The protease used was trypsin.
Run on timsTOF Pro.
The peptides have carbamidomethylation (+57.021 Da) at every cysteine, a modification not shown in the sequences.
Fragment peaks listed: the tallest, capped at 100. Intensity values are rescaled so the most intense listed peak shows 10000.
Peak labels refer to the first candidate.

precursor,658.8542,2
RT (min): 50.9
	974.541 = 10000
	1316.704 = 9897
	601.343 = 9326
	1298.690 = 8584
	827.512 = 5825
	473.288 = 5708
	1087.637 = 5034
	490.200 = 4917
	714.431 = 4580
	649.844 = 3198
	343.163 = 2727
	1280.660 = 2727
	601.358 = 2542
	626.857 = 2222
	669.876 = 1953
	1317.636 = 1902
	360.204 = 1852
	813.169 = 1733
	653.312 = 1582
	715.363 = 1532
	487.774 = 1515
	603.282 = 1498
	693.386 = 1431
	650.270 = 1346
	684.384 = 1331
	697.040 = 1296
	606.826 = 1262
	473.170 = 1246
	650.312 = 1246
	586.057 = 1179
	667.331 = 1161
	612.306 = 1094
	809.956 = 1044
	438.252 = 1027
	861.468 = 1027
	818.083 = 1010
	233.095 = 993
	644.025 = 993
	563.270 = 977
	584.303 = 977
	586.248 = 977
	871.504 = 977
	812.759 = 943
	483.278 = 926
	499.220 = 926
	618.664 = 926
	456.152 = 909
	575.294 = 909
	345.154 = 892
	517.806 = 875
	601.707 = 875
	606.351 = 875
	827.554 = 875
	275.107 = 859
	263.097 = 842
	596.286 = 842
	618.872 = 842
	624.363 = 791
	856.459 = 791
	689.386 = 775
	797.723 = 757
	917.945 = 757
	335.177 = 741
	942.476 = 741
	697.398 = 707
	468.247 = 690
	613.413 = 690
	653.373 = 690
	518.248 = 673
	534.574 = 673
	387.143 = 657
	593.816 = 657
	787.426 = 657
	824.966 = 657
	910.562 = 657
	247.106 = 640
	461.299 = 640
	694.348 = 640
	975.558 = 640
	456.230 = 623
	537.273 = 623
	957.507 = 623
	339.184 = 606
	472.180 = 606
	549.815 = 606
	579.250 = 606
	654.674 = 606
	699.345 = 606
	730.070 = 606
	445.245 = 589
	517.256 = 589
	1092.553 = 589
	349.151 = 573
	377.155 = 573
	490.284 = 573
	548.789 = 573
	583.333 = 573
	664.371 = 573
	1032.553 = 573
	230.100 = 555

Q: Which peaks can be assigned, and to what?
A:
y3	360.20
y4	473.29
y5	601.34
y6	714.43
y7	827.51
y8	974.54
y8(2+)	487.77
y9	1087.64
b3	343.16
b4	490.20
b5	603.28
b8	957.51
y6-17	697.40
b4-18	472.18
b4-17	473.17
b5-17	586.25
b6-17	699.35
precursor-64(2+)	626.86
precursor-18(2+)	649.84
precursor	1316.70

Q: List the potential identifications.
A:
1. NDIM[+15.9949]LLQLANR	0.99

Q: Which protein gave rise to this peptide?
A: Peptidase S1 domain-containing protein (LOC505658, A0AAA9TPH0), residues 174 to 184 (not unique: other genes encoding it, 1).

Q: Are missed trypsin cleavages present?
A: Missed sites: 0.

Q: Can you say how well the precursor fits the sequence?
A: A theoretical m/z of 658.8532 puts the error at +1.5 ppm.

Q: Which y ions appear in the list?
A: y3, y4, y5, y6, y7, y8 and y9.